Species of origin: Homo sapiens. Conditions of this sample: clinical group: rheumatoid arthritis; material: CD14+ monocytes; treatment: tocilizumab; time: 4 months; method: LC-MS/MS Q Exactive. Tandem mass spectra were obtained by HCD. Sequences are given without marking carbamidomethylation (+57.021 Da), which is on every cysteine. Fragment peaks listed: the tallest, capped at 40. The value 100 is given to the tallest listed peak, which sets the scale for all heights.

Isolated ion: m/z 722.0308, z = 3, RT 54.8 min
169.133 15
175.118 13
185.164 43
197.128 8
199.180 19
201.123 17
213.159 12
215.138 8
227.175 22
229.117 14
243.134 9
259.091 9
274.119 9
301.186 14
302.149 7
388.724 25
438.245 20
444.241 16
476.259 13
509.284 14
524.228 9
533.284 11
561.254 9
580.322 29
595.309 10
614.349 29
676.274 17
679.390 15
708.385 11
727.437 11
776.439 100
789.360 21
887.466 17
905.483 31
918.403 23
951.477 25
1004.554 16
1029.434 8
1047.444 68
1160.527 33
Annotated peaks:
- 301.186: y3
- 438.245: y4
- 509.284: y5
- 580.322: y6
- 679.390: y7
- 776.439: y8
- 388.724: y8^2
- 905.483: y9
- 1004.554: y10
- 561.254: b5
- 676.274: b6
- 789.360: b7
- 918.403: b8
- 1047.444: b9
- 524.228: b9^2
- 1160.527: b10
- 887.466: y9-18
- 444.241: y9-18^2
- 1029.434: b9-18
- 169.133: int. PV-28
- 185.164: int. LV-28
- 197.128: int. PV
- 201.123: int. DI-28
- 213.159: int. LV
- 215.138: int. IE-28
- 229.117: int. DI
- 243.134: int. IE
- 259.091: int. EE
- 476.259: int. PVAAH
- 533.284: int. PVAAHG
Top candidate: KDTSEDIEELVEPVAAHGPK
Posterior probability: 0.99
Modifications: none; Calculated monoisotopic mass: 2163.0695 Da; Protein match: 26S proteasome non-ATPase regulatory subunit 1 (PSMD1, Q99460); Protein's organism: Homo sapiens